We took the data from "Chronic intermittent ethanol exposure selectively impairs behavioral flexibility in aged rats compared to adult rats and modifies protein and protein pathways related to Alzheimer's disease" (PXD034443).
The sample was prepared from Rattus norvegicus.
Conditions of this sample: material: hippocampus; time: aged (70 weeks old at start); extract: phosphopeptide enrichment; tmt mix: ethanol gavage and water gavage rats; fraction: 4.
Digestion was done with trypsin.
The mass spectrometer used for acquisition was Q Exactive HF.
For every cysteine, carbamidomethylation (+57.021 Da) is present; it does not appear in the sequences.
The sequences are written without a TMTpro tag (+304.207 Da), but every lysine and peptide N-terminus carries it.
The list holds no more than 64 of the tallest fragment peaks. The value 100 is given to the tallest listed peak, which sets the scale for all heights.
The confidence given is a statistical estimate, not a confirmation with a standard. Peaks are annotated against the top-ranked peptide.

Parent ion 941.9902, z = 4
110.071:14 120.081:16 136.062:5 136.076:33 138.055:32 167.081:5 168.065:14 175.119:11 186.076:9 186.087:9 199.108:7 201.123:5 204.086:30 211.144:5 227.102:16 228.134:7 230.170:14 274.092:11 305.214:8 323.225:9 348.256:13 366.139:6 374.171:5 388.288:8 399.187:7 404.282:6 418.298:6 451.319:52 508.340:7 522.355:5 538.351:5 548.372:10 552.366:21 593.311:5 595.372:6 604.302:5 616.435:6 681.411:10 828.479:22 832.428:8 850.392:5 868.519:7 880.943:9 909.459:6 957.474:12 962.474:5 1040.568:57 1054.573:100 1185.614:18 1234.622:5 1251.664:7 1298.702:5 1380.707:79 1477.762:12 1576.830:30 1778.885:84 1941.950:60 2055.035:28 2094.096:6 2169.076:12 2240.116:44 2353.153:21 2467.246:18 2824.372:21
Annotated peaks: imm H at 110.071, imm F at 120.081, imm Y at 136.076, internal NA at 186.087, internal EP-CO at 199.108, internal EP at 227.102, internal IN at 228.134, cleaved tag at 305.214, internal PEF at 374.171, internal PVSD at 399.187, b1+ at 404.282, y1+ at 451.319, y2+ at 552.366, y7++ at 593.311, b3+ at 616.435, y3+ at 681.411, y4+ at 828.479, b13++ at 832.428, b5+ at 868.519, b14-H2O++ at 880.943, b15-H2O++ at 962.474, b7+ at 1040.568, y6+ at 1054.573, y7+ at 1185.614, b9+ at 1251.664, y8+ at 1298.702, b10+ at 1380.707, b11+ at 1477.762, b12+ at 1576.830, b14+ at 1778.885, b15+ at 1941.950, b16+ at 2055.035, b17+ at 2169.076, b18+ at 2240.116, b20+ at 2467.246
Candidates: {"VVLHDGDPNEPVSDYINANIIMPEFETK": "99%"}
Formula: C156[13C]14H264N36[15N]4O53S; Calculated mass: 3763.9264 Da; Mass error: +1.4 ppm; Bonds covered: 21 of 27; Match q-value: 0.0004; Neutral mass: 3763.932 Da